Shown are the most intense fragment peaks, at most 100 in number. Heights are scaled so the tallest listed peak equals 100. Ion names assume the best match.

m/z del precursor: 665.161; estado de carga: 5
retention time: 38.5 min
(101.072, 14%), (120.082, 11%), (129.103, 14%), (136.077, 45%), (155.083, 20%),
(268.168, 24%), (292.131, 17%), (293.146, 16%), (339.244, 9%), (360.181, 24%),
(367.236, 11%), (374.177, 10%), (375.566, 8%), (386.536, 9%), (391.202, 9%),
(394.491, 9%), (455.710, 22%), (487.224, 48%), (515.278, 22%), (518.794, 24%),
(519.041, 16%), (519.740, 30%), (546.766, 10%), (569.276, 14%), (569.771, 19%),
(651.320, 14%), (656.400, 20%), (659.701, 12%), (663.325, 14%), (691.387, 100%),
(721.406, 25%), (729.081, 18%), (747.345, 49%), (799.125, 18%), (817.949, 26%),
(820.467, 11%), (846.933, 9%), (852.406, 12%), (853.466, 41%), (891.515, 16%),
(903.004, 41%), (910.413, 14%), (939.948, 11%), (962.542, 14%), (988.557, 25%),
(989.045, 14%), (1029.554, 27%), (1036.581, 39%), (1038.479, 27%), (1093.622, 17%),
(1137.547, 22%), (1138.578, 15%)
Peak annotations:
721.41	y6
820.47	y7 +V
891.52	y8 +A
962.54	y9 +A
817.95	y15^2
853.47	y16^2 +A
903.00	y17^2 +V
1036.58	y20^2 +PGI
691.39	y20^3
729.08	y21^3 +L
487.22	b4
747.35	b6 +PY
374.18	b6^2
910.41	b7 +Y
455.71	b7^2
1038.48	b8 +Q
519.74	b8^2
1137.55	b9 +V
569.28	b9^2
129.10	y1-H2O
155.08	internal PG
268.17	internal LPG
292.13	internal YQ
367.24	internal VLPG
391.20	internal YQV
651.32	internal PYYQV
101.07	immonium Q
136.08	immonium Y
Putative IDs:
1. ERSNPYYQVLPGIVAAQMDKVAAVTGRPYK (confidence 0.90)
Mods: none
Elemental formula: C149H237N41O43S
Explained intensity: 67%
Stretches of unproven order: E1-N4, P5-Y6, P11-I13, A16-V21, T25-K30

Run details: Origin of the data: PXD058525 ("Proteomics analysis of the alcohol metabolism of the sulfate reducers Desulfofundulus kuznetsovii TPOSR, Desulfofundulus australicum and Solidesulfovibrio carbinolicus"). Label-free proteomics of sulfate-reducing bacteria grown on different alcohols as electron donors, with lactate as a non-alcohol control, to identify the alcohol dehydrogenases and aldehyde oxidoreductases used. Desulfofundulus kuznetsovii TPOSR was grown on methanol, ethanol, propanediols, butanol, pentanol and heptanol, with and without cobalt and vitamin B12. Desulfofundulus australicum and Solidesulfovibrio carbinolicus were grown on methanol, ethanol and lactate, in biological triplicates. Sample details: material: cells; genotype: wild type; treatment: electron donor: ethanol; dose: 20 mM; medium: sulfate basal medium with cobalt and vitamin B12; time: mid-exponential phase. Proteolysis was carried out with trypsin. Fragmentation was carried out by HCD, with Orbitrap Exploris 480 as the instrument.